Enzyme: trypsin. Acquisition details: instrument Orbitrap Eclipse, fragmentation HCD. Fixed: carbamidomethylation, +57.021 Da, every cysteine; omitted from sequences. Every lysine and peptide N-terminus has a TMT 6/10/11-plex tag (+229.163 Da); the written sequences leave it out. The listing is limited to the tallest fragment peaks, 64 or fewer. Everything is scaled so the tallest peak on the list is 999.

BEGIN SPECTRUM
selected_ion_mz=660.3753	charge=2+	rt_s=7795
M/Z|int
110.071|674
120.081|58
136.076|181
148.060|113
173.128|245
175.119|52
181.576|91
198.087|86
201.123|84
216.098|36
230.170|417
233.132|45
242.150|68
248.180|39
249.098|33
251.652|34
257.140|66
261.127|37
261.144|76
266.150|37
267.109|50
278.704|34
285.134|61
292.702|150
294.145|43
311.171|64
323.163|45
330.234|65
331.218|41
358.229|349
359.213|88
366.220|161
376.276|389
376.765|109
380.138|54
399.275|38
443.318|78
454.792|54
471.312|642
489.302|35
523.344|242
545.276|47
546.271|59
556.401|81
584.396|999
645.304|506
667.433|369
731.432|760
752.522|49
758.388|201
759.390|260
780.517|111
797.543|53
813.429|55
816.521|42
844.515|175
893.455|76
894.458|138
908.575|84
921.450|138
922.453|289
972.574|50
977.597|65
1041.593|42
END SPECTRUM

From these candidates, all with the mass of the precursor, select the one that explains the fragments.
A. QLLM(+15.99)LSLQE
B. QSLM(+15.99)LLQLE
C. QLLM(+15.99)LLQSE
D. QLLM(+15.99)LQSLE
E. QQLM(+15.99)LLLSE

Best fit: D
In terms of matched b and y ions, the counts are 6 for A, 3 for B, 6 for C, 8 for D and 3 for E.

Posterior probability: 0.99
Annotation:
584.40 b3
731.43 b4
471.31 b2
230.17 cleaved tag
667.43 b4-CH4SO
358.23 b1
844.52 b5
148.06 y1
780.52 b5-CH4SO
908.58 b6-CH4SO
556.40 a3
443.32 a2
261.14 y2
330.23 a1
972.57 b6
1041.59 b7-H2O
816.52 a5